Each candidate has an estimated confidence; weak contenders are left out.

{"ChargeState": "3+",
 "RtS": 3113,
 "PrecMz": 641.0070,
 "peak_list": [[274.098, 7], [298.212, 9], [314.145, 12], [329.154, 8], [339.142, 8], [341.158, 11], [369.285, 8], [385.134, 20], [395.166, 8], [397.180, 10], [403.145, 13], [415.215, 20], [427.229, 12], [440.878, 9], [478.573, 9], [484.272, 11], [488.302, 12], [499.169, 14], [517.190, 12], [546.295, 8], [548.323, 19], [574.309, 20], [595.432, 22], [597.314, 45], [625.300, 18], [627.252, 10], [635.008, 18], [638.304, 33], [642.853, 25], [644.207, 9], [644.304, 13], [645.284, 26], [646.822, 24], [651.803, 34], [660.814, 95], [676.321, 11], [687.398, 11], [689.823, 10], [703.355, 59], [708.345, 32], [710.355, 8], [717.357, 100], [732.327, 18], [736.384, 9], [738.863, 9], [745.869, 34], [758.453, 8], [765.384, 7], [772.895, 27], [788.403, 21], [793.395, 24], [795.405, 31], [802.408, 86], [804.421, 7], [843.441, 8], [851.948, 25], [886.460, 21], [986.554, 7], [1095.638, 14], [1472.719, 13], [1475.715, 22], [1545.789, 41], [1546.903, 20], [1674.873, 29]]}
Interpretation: DGTENKSKFGANAILGVSL
Probability correct: 0.99
Also possible: n/a
Molecular formula: C83H137N23O29
Intensity explained: 45%
Backbone bonds with an ion: 10 of 18
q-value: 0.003
Protein match: Enolase (Cadr_000013178, A0A5N4DC45)
Protein positions: 108-126
Observed mass: 1919.999 Da
Residues the ladder does not order: D1-T3, K8-N12, L15-G16, S18-L19
Peak assignments: b14++ (717.357), b13++ (660.814), b16++ (802.408), b13-H2O++ (651.803), b14-H2O++ (708.345), b6+ (645.284), b17++ (851.948), b16-H2O++ (793.395), b18-H2O++ (886.460), b4-H2O+ (385.134), b12++ (625.300), b7+ (732.327), parent-H2O+++ (635.008), b5-H2O+ (499.169), b4+ (403.145), b5+ (517.190), y5+ (488.302), b6-H2O++ (314.145), AIL internal (298.212), b17-NH3++ (843.441), b15-NH3++ (765.384), b3+ (274.098)

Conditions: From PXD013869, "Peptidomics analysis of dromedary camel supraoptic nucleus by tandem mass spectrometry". Material from Camelus dromedarius was analysed. Seasonal peptidomics of the dromedary camel supraoptic nucleus, part of a study linking hypothalamo-neurohypophyseal system adaptation to summer dehydration. Tissue extracts from summer (n=3) and winter (n=4) animals were pooled by season, fractionated by HPLC, and peptide-containing fractions were characterized by LC-MS/MS for qualitative comparison. Protease: none. Tandem mass spectra were obtained on impact HD.